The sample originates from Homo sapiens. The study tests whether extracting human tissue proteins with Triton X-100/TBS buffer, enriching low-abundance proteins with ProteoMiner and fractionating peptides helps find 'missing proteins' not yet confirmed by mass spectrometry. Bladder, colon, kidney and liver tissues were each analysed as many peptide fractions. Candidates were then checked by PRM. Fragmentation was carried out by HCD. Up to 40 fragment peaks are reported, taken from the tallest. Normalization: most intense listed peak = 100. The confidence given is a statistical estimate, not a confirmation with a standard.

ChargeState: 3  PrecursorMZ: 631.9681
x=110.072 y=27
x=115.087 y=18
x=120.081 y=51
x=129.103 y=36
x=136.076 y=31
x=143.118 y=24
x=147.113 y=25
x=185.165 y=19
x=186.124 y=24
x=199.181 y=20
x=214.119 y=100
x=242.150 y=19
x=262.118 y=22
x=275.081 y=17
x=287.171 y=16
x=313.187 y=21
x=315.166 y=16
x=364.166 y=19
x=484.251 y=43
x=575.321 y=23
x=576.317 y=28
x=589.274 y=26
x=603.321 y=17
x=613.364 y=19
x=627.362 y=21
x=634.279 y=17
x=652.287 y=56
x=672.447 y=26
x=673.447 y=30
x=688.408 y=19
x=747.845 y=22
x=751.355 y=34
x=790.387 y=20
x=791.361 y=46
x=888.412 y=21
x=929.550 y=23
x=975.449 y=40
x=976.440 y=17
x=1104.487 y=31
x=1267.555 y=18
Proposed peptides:
1. [Carbamyl]-GLVSGGLYESHVGC[Carbamidomethyl]RPY | 0.99
Calculated monoisotopic mass: 1892.8839 Da
Error: -0.8 ppm
Share of listed intensity explained: 46%
Bond coverage: 9 of 16
Source protein: Cathepsin B (CTSB, P07858)
Location: 166-182
Order taken from the database: G1-L2, G5-L7, G13-Y17
Fragment annotation:
- imm H, 110.072
- imm Y, 136.076
- a2, 186.124
- b2, 214.119
- b3, 313.187
- SGGL internal, 315.166
- y10^2+, 634.279
- y5, 652.287
- y13^2+, 747.845
- y6, 751.355
- y14^2+, 791.361
- y7, 888.412
- y8, 975.449
- y9, 1104.487
- y10, 1267.555